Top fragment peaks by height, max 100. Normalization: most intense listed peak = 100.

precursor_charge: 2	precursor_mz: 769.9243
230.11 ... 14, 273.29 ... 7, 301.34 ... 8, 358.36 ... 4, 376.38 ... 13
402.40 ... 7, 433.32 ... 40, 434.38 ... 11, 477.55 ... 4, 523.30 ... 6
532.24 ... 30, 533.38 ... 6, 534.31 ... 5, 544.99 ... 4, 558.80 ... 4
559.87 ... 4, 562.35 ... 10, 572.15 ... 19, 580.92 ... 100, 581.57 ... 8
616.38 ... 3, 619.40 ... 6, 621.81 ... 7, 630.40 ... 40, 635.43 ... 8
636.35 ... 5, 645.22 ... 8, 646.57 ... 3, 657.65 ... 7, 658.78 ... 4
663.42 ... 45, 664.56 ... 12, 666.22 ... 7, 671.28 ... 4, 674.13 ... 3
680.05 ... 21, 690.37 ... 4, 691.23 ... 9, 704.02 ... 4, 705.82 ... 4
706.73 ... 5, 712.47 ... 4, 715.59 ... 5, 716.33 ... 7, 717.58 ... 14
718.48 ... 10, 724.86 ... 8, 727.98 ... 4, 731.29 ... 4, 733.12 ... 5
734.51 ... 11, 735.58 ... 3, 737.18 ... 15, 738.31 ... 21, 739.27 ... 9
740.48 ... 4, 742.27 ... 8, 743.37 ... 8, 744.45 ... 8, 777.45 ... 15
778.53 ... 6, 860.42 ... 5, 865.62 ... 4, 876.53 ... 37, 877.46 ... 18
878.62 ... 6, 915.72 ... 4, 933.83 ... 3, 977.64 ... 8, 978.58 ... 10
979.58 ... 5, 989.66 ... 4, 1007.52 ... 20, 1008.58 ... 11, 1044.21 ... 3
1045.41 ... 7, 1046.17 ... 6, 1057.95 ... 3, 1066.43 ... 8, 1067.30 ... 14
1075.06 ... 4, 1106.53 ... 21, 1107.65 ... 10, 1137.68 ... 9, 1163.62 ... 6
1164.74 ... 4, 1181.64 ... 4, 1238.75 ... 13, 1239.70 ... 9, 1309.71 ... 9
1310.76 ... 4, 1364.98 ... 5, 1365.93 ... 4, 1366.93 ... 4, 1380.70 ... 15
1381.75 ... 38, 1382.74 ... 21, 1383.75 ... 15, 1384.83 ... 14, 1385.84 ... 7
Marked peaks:
663.42	y4
433.32	y2
876.53	y6
532.24	y3
1106.53	b8
1007.52	b7
877.46	y6 isotope
777.45	y5
1238.75	y9
376.38	y1
664.56	y4 isotope
1008.58	b7 isotope
434.38	y2 isotope
562.35	b3
1107.65	b8 isotope
1239.70	y9 isotope
1137.68	y8
301.34	b1
635.43	a4
977.64	y7
402.40	b2
273.29	a1
533.38	y3 isotope
1163.62	b9
778.53	y5 isotope
358.36	y1-H2O
1164.74	b9 isotope
Peptide matches:
- (tmt)-ATC(cam)TVNMVGK(tmt) (99%)
Calculated monoisotopic mass: 1537.8362 Da; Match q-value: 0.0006; Protein match: NAD-dependent epimerase/dehydratase domain-containing protein (PECAL_2P09190, A0A8J2SDM8); Organism: Pelagomonas calceolata; Observed mass: 1537.834 Da

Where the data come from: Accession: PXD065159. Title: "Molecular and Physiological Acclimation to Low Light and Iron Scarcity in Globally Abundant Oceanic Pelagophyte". This sample is of Pelagomonas calceolata origin. Sample conditions: strain: CCMP1756; material: cells; medium: Aquil synthetic seawater; mixed conditions: iron replete, deplete and resupply at high and low light, day and night, plus pooled reference; fraction: 4. Digested with trypsin. Tandem mass spectra were obtained on LTQ Orbitrap Velos by means of CID fragmentation. The fragment scans are low resolution (about ±0.5 m/z).